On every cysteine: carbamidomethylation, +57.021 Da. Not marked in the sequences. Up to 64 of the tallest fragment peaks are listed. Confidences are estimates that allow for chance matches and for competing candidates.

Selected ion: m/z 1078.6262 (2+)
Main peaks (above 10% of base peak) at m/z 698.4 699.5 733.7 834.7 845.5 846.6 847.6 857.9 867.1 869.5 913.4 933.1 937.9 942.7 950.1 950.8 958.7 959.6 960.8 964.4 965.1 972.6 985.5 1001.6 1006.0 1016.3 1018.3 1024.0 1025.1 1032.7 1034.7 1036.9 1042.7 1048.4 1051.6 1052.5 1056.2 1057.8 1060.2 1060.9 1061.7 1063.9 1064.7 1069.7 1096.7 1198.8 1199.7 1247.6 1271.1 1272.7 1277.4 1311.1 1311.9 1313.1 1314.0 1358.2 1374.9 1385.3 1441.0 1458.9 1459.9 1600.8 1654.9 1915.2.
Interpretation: LKSLNNLTSNLIFPNQVLK
Estimated probability: 0.90
Calculated monoisotopic mass: 2155.2365 Da
Matched intensity: 33%
Neutral mass: 2155.238 Da
Order taken from the database: L1-K2, S3-N5, N6-T8, S9-L11, P14-K19
Peak labels: 698.4 is y6 | 699.5 is y6 isotope | 845.5 is y7 | 846.6 is y7 isotope | 958.7 is y8 | 1069.7 is parent-H2O^2+ | 1198.8 is b11 | 1199.7 is b11 isotope | 1272.7 is y11 | 1311.9 is b12 | 1313.1 is b12 isotope | 1441.0 is b13-H2O | 1458.9 is b13 | 1459.9 is b13 isotope | 1600.8 is y14 | 1915.2 is y17

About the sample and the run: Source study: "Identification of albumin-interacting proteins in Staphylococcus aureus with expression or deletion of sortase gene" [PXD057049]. The specimen is from Staphylococcus aureus. Protease used: trypsin. Mass spectrometer LTQ Orbitrap Elite, fragmentation CID. Fragment masses are of low resolution, good to about 0.5 m/z.